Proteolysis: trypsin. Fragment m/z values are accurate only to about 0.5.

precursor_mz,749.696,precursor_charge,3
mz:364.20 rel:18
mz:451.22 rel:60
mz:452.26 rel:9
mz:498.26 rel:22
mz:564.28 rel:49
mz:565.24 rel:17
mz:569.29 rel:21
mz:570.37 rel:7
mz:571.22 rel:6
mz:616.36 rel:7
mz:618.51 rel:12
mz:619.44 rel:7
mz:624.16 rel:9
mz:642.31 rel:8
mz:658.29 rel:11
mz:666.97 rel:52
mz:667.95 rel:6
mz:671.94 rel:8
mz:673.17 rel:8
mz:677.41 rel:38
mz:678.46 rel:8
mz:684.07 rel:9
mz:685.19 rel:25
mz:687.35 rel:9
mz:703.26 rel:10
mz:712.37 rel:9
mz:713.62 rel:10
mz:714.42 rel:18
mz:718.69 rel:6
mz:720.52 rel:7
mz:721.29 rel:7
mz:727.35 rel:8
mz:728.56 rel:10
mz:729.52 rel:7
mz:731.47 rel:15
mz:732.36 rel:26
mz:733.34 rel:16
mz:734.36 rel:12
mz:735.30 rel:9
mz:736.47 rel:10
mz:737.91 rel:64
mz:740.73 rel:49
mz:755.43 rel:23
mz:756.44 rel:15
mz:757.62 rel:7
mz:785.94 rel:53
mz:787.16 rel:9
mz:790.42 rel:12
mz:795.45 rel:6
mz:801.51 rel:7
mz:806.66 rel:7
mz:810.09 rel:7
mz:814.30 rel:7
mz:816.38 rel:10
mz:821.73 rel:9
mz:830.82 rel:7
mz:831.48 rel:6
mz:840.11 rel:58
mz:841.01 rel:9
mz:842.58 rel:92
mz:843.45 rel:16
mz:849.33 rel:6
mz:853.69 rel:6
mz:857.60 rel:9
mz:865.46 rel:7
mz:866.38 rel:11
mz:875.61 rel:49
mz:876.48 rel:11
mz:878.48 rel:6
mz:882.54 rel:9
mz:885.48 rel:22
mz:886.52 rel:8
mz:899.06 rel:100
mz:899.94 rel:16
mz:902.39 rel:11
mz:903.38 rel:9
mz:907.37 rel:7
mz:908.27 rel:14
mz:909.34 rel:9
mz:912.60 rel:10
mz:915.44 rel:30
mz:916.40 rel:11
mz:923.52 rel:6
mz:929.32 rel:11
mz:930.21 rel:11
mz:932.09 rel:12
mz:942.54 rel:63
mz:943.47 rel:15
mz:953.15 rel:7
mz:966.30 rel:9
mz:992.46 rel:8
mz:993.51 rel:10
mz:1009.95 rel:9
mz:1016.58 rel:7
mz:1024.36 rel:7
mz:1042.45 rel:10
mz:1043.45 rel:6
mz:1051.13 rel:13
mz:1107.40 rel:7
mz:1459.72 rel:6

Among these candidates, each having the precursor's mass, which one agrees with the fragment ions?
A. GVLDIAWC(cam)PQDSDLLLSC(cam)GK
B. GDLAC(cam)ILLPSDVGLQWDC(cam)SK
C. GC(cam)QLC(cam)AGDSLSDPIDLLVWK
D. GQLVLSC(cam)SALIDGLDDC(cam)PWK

The peptide is GVLDIAWC(cam)PQDSDLLLSC(cam)GK (A). Matched b and y ions by option: 16 for A, 3 for B, 3 for C and 1 for D.

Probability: 99%
Fragment ions: 364.20 is y(3)+, 451.22 is y(4)+, 452.26 is y(4)+ iso1, 498.26 is b(5)+, 564.28 is y(5)+, 565.24 is y(5)+ iso1, 569.29 is b(6)+, 570.37 is b(6)+ iso1, 618.51 is y(11)++, 666.97 is y(12)++, 671.94 is b(12)++, 677.41 is y(6)+, 678.46 is y(6)+ iso1, 720.52 is b(13)-H2O++, 737.91 is y(13)-H2O++, 755.43 is b(7)+, 785.94 is b(14)++, 790.42 is y(7)+, 840.11 is y(14)++, 842.58 is b(15)++, 875.61 is y(15)++, 899.06 is b(16)++, 915.44 is b(8)+, 916.40 is b(8)+ iso1, 932.09 is y(16)++, 942.54 is b(17)++, 992.46 is y(9)+, 1051.13 is b(19)++, 1107.40 is y(10)+